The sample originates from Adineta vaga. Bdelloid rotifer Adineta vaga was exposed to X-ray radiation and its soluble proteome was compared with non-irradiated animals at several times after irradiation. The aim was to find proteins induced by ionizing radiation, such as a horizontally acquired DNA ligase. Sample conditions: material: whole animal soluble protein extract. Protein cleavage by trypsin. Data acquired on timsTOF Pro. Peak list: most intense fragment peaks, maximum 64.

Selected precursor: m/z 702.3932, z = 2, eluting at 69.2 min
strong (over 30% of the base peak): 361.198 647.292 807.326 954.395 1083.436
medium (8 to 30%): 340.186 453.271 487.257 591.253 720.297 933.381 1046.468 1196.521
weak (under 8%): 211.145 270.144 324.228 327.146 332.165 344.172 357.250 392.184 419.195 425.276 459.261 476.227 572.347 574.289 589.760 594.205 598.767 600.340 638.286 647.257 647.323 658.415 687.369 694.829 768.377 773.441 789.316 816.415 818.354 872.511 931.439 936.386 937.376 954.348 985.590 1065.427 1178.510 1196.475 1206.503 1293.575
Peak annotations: 357.25 (y3+), 658.42 (y6+), 773.44 (y7+), 872.51 (y8+), 985.59 (y9+), 419.20 (b4+), 270.14 (b3-H2O+)
Putative peptide: LSSMLVDTSLPLK, probability 90%
Mods: none
Chemical formula: C62H110N14O20S
Calculated monoisotopic mass: 1402.7742 Da
Precursor mass error: -1.6 ppm
Cleavages seen: 5 of 12
Measured neutral mass: 1402.772 Da